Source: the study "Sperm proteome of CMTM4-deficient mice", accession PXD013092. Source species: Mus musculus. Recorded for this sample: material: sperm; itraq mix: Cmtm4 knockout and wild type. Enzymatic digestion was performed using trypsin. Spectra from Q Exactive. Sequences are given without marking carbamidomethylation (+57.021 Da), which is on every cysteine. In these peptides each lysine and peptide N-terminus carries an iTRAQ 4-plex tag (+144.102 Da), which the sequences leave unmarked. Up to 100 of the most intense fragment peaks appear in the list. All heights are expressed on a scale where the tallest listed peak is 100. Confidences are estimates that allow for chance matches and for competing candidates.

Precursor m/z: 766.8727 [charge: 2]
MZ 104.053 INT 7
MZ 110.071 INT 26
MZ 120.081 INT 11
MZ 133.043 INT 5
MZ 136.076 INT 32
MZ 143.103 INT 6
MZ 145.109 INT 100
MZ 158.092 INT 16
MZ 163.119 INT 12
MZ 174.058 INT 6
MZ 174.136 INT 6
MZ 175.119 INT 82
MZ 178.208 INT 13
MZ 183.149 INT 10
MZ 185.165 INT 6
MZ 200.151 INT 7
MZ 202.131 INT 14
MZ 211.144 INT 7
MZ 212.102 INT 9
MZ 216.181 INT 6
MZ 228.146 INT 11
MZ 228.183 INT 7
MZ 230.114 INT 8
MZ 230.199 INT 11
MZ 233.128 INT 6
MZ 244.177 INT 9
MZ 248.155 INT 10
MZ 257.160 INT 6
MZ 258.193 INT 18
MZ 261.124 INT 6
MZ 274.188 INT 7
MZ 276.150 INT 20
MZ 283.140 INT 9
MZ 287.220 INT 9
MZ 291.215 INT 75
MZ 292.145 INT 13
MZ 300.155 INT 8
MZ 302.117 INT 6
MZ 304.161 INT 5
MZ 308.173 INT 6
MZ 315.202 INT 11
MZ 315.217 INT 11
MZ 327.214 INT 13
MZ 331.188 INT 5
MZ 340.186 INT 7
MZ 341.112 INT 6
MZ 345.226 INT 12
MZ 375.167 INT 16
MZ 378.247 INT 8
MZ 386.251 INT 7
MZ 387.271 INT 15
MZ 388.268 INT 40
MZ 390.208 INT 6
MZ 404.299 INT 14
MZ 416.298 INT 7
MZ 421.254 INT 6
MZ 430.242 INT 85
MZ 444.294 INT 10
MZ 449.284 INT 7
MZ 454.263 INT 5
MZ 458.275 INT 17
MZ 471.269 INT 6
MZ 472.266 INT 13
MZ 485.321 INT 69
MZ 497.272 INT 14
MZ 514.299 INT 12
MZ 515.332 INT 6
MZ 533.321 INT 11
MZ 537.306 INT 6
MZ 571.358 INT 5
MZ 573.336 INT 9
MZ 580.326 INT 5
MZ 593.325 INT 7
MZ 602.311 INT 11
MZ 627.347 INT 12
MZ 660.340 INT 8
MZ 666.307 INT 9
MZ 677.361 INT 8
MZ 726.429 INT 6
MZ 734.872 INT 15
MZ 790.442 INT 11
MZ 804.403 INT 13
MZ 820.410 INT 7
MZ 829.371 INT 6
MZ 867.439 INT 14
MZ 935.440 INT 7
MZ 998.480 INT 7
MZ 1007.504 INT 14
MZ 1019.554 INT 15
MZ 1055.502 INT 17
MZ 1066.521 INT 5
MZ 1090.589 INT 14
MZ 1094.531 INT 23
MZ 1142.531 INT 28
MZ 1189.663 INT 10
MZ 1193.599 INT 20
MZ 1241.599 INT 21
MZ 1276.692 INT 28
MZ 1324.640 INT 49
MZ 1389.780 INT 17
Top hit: M(ox)VSGMYMGELVR 99%
Calculated mass: 1531.7319 Da; Precursor mass error: -0.7 ppm; Share of listed intensity explained: 29%; Backbone bonds with an ion: 10 of 11; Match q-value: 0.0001; Taxon: Mus musculus; Measured neutral mass: 1531.731 Da
Ions assigned:
mz,ion
104.053,M immonium
136.076,Y immonium
145.109,intact tag
158.092,y1-NH3
175.119,y1
257.160,y2-NH3
274.188,y2
292.145,b1
327.214,b2-CH4SO
387.271,y3
471.269,b4-CH4SO
573.336,y5
602.311,b5-CH4SO
666.307,b5
734.872,parent-CH4SO++
829.371,b6
867.439,y7
998.480,y8
1055.502,y9
1142.531,y10
1241.599,y11